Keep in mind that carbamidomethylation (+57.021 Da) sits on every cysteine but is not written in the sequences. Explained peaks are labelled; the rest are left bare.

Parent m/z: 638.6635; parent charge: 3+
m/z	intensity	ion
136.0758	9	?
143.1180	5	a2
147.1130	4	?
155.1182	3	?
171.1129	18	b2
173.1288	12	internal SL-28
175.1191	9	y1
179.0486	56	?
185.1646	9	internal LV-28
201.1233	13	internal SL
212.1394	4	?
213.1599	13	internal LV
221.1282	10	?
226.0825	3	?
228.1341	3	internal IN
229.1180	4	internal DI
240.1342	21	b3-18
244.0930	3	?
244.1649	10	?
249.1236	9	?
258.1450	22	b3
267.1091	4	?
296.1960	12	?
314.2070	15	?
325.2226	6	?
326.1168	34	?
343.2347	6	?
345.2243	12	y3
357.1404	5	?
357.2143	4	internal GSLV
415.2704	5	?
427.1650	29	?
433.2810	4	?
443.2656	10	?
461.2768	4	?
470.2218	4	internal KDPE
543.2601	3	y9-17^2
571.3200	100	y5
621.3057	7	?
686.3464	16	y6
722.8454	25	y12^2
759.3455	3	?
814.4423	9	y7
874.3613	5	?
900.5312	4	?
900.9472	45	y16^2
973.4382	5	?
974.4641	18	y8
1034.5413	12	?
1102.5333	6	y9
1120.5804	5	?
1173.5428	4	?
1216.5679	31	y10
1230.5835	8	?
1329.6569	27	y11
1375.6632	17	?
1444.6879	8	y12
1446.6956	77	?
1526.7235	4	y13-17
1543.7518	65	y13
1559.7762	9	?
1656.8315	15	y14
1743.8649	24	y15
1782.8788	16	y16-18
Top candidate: IGSLVDINQCKDPEGLR
How sure: confident, 99%
Molecular formula: C80H136N24O28S; Error: +0.5 ppm; Backbone bonds with an ion: 14 of 16; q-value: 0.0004; Protein match: Uncharacterized protein (NEMVEDRAFT_v1g200013, A7RP78); Taxon: Nematostella vectensis; Neutral mass: 1912.969 Da

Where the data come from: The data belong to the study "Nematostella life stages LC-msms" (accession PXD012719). The origin of the sample is Nematostella vectensis. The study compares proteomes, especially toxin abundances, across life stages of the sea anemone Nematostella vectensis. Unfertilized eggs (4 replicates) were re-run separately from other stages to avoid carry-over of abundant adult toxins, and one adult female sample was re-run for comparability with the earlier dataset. Proteins were proteolysed with trypsin. The instrument used was Q Exactive. The peak lists were processed by MaxQuant, which moves fragments of known charge to their 1+ m/z.